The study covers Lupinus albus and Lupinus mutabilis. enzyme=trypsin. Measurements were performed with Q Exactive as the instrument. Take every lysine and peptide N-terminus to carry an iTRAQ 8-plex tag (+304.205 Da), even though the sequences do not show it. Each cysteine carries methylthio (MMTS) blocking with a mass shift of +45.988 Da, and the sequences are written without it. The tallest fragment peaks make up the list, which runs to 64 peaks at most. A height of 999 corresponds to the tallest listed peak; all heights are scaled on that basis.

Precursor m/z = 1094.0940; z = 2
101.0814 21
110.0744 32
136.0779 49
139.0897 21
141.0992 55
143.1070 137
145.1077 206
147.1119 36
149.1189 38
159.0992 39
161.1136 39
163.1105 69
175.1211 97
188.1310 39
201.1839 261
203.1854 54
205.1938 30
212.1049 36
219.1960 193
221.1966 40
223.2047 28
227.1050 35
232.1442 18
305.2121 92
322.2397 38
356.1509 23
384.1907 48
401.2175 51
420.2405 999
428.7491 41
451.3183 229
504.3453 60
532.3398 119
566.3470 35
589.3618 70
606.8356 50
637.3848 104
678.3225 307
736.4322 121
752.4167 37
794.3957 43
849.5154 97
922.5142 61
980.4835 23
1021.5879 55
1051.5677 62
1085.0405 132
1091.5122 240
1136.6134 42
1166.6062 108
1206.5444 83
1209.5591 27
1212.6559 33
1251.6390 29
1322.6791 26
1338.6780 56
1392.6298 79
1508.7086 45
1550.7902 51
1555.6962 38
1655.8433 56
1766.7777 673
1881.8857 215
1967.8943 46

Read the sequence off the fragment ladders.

The precursor's neutral mass is 2186.173 Da, given m/z 1094.0940 and charge 2+.

Reading from the C-terminal end, the y series starts at water plus a proton (19.018):
y1 451.3183: +432.3005 = K(+304.21)
y2 566.3470: +115.0287 = D
y3 637.3848: +71.0378 = A
y4 752.4167: +115.0319 = D
y6 922.5142: +170.0975 = a gap that may be A + V, or G + L/I (this step gives no order)
y7 1021.5879: +99.0737 = V
y8 1136.6134: +115.0255 = D
y9 1251.6390: +115.0256 = D
y10 1338.6780: +87.0390 = S
y? 1655.8433: +317.1653 = a stretch that the mass alone does not identify
The gap from the last y ion to the whole peptide (MH+) is 531.34, which corresponds to a gap that may be A + R, or L/I + N, or Q + V, after taking off the terminal +304.21 (this step gives no order)

Take a proton (1.007) as the start and read the b series from the N-terminus:
b2 532.3398: +531.3325 = a gap that may be A + R, or L/I + N, or Q + V, after taking off the terminal +304.21 (this step gives no order)
b3 589.3618: +57.0220 = G
b4 736.4322: +147.0704 = F
b5 849.5154: +113.0832 = L/I
b7 1051.5677: +202.0523 = a gap that may be D + S (this step gives no order)
b8 1166.6062: +115.0385 = D
b10 1322.6791: +156.0729 = a gap that may be G + V (this step gives no order)
b12 1550.7902: +228.1111 = a gap that may be D + L/I, or E + V, or M + P (this step gives no order)
From the final b ion to the full peptide (MH+, water subtracted): 618.38 = a gap that may be K(+304.21) + W (this step gives no order)

From b 1322.6791, y 922.5142 and the neutral mass: 57.01 = G
From b 1322.6791, y 752.4167 and the neutral mass: 113.09 = L/I

Combined: <gap 531.3325>GFLSDDVGLDADK. These steps give only the mass of each gap. Mass does not tell L from I, so L stands for either.

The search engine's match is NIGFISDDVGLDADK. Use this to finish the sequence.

531.3325 = [iTRAQ8plex]-NI (calculated 531.332)
The peptide's calculated mass is 2186.168 Da.

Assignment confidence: 99%
Matched peaks: 451.3183 -> y1, 566.3470 -> y2, 637.3848 -> y3, 752.4167 -> y4, 922.5142 -> y6, 1021.5879 -> y7, 1136.6134 -> y8, 1251.6390 -> y9, 1338.6780 -> y10, 1655.8433 -> y13, 532.3398 -> b2, 589.3618 -> b3, 736.4322 -> b4, 849.5154 -> b5, 1051.5677 -> b7, 1166.6062 -> b8, 1322.6791 -> b10, 1550.7902 -> b12, 504.3453 -> a2, 305.2121 -> whole tag